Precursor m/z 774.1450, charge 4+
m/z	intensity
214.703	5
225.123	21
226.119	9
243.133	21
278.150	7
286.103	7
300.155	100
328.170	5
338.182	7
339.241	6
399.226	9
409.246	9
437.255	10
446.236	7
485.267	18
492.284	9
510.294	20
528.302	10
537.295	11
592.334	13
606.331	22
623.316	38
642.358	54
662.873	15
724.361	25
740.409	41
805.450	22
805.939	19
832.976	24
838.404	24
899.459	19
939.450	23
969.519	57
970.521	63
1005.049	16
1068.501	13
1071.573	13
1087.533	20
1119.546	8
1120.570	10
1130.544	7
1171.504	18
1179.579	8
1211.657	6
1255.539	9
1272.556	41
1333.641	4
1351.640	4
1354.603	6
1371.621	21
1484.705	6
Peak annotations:
338.18 → y(2)
437.26 → y(3)
623.32 → y(5)
724.36 → y(6)
838.40 → y(7)
939.45 → y(8)
1068.50 → y(9)
1171.50 → y(10)
1272.56 → y(11)
1371.62 → y(12)
1484.71 → y(13)
243.13 → b(2)
300.16 → b(3)
399.23 → b(4)
537.30 → b(15)+++
1255.54 → y(11)-NH3
1354.60 → y(12)-NH3
225.12 → b(2)-H2O
339.24 → PIK internal
Best candidate: [Acetyl]-SIGVPIKVLHEAEGHIVTCETNTGEVYR
Confidence: 99%
Elemental formula: C135H217N37O44S; Calculated monoisotopic mass: 3092.5601 Da; Error: -3.0 ppm; Source protein: Small nuclear ribonucleoprotein Sm D3 (Snrpd3, P62320); Organism: Mus musculus; Measured neutral mass: 3092.551 Da; Stretches of unproven order: S1-I2, P5-H15, G24-E25, Y27-R28

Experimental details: The analysed material came from Mus musculus. Experimental condition: material: nuclear extract; extract: GFP-trap immunoprecipitate. Peptides were produced with trypsin as the protease. Setup: Q Exactive HF-X, HCD.